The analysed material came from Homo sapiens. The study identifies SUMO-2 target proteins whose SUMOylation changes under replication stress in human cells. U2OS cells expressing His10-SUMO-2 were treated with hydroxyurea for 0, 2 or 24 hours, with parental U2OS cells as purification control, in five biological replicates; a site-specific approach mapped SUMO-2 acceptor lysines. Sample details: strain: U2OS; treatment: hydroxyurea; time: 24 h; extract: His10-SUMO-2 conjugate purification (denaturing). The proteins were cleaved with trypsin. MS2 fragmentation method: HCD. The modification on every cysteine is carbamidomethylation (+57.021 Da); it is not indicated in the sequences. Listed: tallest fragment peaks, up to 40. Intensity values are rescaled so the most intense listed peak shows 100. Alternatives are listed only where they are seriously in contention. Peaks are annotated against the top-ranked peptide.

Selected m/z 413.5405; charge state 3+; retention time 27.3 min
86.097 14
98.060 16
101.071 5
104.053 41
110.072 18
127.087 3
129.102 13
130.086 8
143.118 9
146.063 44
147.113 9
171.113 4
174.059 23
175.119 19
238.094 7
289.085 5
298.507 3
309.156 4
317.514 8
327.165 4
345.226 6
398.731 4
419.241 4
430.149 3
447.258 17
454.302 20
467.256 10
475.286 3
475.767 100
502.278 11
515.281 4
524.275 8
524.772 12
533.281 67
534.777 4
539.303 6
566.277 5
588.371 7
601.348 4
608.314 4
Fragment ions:
- y1 +R, 175.119
- y3 +GL, 345.226
- y5 +GH, 539.303
- y7²⁺ +TR, 398.731
- y8²⁺ +P, 447.258
- y8³⁺, 298.507
- y9²⁺ +G, 475.767
- y9³⁺, 317.514
- y10²⁺ +D, 533.281
- b1 +[Acetyl]-M, 174.059
- b2 +D, 289.085
- y9-NH3²⁺, 467.256
- y10-H2O²⁺, 524.275
- y10-NH3²⁺, 524.772
- a1, 146.063
- int GL-CO, 143.118
- int GL, 171.113
- immonium L/I, 86.097
- immonium M, 104.053
- immonium H, 110.072
First choice: [Acetyl]-MDGPTRGHGLR
P(correct): 99%
Formula: C50H83N19O16S
Calculated mass: 1237.5986 Da
Share of listed intensity explained: 75%
Protein: Autism susceptibility gene 2 protein (AUTS2, Q8WXX7)
Location: 1-11
Precursor neutral mass: 1237.600 Da